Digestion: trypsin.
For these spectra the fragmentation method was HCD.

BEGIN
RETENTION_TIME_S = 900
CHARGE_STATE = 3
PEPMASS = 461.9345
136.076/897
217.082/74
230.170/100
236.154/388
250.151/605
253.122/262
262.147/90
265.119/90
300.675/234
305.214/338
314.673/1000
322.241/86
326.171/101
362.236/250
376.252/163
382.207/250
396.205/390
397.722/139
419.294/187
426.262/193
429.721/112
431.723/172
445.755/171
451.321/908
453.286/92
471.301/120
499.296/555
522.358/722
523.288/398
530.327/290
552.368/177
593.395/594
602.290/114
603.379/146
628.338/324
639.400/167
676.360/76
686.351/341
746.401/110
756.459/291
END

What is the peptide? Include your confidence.
[TMTpro]-GHEYAAK[TMTpro]
Confidence: 99%

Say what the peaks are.
Y immonium	136.076
b2++	250.151
whole tag	305.214
b3++	314.673
b1+	362.236
b4++	396.205
b5++	431.723
y1+	451.321
a2+	471.301
b2+	499.296
y2+	522.358
y3+	593.395
b3+	628.338
y4+	756.459

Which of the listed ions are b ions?
b1, b2, b3, b4 and b5.

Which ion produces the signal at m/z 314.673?
m/z 314.673, ion b3++, the first 3 residues (GHE), charge 2+.